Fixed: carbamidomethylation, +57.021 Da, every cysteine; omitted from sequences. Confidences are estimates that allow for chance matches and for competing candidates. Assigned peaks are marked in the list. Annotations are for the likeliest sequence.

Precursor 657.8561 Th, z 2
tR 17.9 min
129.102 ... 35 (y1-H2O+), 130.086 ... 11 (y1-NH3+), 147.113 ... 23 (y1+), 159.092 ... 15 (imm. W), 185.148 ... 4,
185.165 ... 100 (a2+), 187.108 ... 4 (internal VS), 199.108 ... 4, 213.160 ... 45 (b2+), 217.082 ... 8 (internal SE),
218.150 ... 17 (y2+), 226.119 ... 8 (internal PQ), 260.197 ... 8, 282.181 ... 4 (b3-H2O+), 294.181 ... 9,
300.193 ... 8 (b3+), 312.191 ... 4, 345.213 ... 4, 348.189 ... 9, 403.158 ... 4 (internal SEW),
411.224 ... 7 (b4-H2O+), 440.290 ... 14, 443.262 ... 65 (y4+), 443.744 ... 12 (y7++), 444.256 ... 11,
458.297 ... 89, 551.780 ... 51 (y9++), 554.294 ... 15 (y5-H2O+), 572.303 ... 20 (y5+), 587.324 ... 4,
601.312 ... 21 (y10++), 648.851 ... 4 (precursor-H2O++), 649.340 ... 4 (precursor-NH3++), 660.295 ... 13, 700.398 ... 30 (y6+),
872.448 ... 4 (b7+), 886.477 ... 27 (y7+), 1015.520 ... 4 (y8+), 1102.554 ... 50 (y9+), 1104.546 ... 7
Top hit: LVSEWKEPQAK
Conf.: almost certain, 99%
Lower-ranked matches: none close
Modifications: none; Mass error: -0.2 ppm; Explained intensity: 77%; Protein match: DNA damage-binding protein 1 (DDB1, Q16531); Protein's organism: Homo sapiens; Precursor neutral mass: 1313.698 Da

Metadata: Species sampled: Homo sapiens. Recorded for this sample: run type: fraction series; strain: Hep3B; material: cells; health: hepatocellular carcinoma; method: Q Exactive, data-dependent LC-MS/MS; fraction: fraction 4. MS/MS fragmentation: HCD.